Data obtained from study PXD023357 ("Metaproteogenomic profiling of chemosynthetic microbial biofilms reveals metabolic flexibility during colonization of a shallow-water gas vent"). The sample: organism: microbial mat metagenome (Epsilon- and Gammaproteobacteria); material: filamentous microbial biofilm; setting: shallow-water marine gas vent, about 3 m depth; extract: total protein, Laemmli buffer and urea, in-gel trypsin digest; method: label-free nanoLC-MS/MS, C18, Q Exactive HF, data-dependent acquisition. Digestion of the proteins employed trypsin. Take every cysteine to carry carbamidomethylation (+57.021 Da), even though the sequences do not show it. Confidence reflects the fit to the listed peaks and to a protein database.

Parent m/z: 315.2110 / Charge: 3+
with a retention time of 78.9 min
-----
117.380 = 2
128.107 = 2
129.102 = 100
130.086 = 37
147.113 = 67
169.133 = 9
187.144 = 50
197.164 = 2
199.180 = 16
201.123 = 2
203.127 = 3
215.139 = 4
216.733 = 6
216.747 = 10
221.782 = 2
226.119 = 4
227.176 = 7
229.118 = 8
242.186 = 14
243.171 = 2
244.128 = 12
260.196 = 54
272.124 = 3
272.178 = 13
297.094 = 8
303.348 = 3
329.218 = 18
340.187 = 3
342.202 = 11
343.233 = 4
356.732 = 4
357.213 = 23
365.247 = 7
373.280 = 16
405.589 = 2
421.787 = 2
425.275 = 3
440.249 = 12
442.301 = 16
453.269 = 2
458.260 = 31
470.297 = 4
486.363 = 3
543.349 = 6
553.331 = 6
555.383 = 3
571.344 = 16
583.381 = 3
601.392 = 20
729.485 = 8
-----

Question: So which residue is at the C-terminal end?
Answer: Lysine, i.e. K.

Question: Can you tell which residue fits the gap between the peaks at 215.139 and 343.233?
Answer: With a residue mass of 128.095, lysine (K) matches the gap of 128.094.

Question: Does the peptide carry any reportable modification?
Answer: No reportable modification.

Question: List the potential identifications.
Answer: {"TLKDIILK": "99%"}

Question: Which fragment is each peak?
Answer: 129.102 y1-H2O, 130.086 y1-NH3, 147.113 y1, 187.144 y3++, 199.180 internal II-CO, 201.123 internal DI-CO, 215.139 b2, 227.176 internal II, 229.118 internal DI, 242.186 y2-H2O, 243.171 y2-NH3, 244.128 internal KD, 260.196 y2, 342.202 internal DII, 343.233 b3, 356.732 y6-NH3++, 357.213 internal LKD, 365.247 y6++, 373.280 y3, 421.787 y7++, 440.249 b4-H2O, 458.260 b4, 470.297 internal LKDI, 486.363 y4, 543.349 a5, 553.331 b5-H2O, 571.344 b5, 583.381 y5-H2O, 601.392 y5, 729.485 y6